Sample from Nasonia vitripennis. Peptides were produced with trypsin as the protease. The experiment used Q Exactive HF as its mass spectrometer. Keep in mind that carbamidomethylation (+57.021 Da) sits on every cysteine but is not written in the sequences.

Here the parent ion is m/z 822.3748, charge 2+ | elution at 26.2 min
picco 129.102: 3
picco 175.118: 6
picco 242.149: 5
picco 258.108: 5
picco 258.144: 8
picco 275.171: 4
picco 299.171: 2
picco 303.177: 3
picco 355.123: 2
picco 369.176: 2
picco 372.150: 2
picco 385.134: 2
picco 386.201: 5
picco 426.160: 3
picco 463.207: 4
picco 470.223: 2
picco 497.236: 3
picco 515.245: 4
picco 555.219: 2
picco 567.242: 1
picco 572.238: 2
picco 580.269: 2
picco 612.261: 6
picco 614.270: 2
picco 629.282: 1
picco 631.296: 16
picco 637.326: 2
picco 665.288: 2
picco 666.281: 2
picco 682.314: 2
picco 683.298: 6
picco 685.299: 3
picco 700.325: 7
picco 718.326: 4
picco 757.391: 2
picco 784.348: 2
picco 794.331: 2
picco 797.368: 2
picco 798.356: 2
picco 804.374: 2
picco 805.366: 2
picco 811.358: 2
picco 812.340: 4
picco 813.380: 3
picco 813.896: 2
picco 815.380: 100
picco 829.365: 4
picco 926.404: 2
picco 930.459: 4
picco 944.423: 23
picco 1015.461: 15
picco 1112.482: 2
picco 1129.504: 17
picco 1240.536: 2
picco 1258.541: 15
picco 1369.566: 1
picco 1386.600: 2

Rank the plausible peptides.
#1 SGLQENAEPSPACQR [99%]

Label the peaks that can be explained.
| m/z | ion |
|---|---|
| 175.118 | y1 |
| 242.149 | internal-LQ |
| 258.108 | internal-QE |
| 258.144 | b3 |
| 299.171 | internal-GLQ |
| 303.177 | y2 |
| 369.176 | b4-NH3 |
| 372.150 | internal-QEN |
| 386.201 | b4 |
| 463.207 | y3 |
| 497.236 | b5-H2O |
| 515.245 | b5 |
| 612.261 | b6-NH3 |
| 614.270 | y5-NH3 |
| 629.282 | b6 |
| 631.296 | y5 |
| 682.314 | b7-H2O |
| 683.298 | b7-NH3 |
| 700.325 | b7 |
| 718.326 | y6 |
| 797.368 | y7-H2O |
| 798.356 | y7-NH3 |
| 811.358 | b8-H2O |
| 812.340 | b8-NH3 |
| 815.380 | y7 |
| 829.365 | b8 |
| 944.423 | y8 |
| 1015.461 | y9 |
| 1112.482 | y10-NH3 |
| 1129.504 | y10 |
| 1240.536 | y11-H2O |
| 1258.541 | y11 |
| 1369.566 | y12-NH3 |
| 1386.600 | y12 |